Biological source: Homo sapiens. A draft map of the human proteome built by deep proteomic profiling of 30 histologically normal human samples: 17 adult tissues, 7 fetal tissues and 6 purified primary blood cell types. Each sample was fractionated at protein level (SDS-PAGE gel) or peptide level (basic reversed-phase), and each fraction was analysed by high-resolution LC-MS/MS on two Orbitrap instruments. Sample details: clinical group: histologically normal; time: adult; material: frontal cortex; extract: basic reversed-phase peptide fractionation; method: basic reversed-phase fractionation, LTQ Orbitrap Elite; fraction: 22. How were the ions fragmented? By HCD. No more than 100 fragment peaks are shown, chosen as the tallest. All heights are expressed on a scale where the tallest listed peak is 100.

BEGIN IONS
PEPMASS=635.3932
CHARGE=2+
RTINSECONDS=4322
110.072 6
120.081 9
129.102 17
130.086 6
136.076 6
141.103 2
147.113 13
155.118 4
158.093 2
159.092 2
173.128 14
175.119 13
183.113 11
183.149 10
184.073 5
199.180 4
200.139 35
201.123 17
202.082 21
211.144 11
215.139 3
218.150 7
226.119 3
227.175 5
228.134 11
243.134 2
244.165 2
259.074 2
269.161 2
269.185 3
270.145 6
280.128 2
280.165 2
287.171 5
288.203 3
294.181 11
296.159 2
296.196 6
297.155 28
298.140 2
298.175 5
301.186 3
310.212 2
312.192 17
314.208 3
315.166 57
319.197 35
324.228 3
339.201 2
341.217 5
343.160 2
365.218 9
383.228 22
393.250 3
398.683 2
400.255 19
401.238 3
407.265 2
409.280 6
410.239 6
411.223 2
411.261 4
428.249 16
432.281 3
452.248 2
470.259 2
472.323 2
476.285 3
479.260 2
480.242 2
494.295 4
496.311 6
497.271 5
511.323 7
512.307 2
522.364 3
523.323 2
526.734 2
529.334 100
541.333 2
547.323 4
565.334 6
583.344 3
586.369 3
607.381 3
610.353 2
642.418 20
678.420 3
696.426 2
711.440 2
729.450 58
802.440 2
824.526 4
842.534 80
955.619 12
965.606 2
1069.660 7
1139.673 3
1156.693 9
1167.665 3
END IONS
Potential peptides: {"ISNILSLPITAK": "99%"}
Calculated mass: 1268.7704 Da
Error: +1.1 ppm
Cleavages seen: 11 of 11
Protein: Tenascin-R (TNR, Q92752)
Location: 399-410
Residues the ladder does not order: none
Marked peaks: y1 = 147.11; y2 = 218.15; y3 = 319.20; y4 = 432.28; y5 = 529.33; y6 = 642.42; y7 = 729.45; y8 = 842.53; y9 = 955.62; y10 = 1069.66; y11 = 1156.69; b2 = 201.12; b3 = 315.17; b4 = 428.25; b5 = 541.33; y1-H2O = 129.10; y1-NH3 = 130.09; y2-H2O = 200.14; y3-H2O = 301.19; y5-H2O = 511.32; y5-NH3 = 512.31; y7-H2O = 711.44; y8-H2O = 824.53; y11-NH3 = 1139.67; b2-H2O = 183.11; b3-H2O = 297.16; b3-NH3 = 298.14; b4-H2O = 410.24; b4-NH3 = 411.22; b5-H2O = 523.32; b6-H2O = 610.35; a2 = 173.13; a3 = 287.17; a4 = 400.26; internal LP-CO = 183.15; internal SN-H2O = 184.07; internal IL-CO = 199.18; internal SN = 202.08; internal LP = 211.14; internal IT = 215.14; internal IL = 227.18; internal NI = 228.13; internal SLP-H2O = 280.17; internal PIT-H2O = 294.18; internal ILS-H2O = 296.20; internal SLP = 298.18; internal PIT = 312.19; internal ILS = 314.21; internal LPI = 324.23; internal NIL = 341.22; internal PITA = 383.23; internal LSLP = 411.26